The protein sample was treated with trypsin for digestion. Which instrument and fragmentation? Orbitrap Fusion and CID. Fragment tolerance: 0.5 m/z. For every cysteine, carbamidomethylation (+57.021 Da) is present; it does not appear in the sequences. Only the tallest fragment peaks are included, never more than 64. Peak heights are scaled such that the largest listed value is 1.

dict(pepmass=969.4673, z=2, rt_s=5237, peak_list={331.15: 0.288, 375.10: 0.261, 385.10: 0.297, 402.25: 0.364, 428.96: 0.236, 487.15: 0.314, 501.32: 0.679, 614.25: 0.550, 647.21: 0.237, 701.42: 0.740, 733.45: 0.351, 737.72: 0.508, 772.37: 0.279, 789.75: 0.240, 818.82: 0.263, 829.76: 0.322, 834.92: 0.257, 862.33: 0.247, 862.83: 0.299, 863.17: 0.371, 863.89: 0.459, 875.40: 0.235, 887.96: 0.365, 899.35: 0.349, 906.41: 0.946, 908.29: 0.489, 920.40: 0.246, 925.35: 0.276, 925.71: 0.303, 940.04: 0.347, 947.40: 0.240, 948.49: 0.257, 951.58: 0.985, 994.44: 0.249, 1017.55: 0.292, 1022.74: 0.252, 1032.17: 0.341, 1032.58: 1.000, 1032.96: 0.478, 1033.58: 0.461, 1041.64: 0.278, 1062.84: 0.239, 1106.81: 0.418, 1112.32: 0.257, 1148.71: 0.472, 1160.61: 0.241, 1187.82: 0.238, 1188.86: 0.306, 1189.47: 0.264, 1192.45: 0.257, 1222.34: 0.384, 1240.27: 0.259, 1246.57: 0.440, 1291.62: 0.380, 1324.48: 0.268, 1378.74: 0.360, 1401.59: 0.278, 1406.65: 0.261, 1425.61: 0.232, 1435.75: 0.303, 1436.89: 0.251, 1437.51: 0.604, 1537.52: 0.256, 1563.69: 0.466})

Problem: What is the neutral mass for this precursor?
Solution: 1936.920 Da, found by subtracting 1.00728 from the m/z and multiplying the difference by 2.

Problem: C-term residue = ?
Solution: Arginine (R)

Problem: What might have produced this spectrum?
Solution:
#1 TICQGSGSDPYASLVAGVR: 99%

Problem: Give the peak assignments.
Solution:
y3	331.15
y4	402.25
y5	501.32
y6	614.25
y7	701.42
y8	772.37
y10	1032.58
y13	1291.62
y14	1378.74
y15	1435.75
y16	1563.69
y17^2	862.83
b3	375.10
b6	647.21
b9	906.41
b13	1324.48
b14	1437.51
y4-NH3	385.10
y15 M+1	1436.89

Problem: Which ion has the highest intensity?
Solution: At m/z 1032.58: y10, corresponding to the last 10 residues (PYASLVAGVR), charge 1+.

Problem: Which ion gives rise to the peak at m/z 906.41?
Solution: mz=906.41; ion=b9; description=the first 9 residues (TICQGSGSD), charge 1+

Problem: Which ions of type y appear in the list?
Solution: y3, y4, y5, y6, y7, y8, y10, y13, y14, y15, y16 and y17.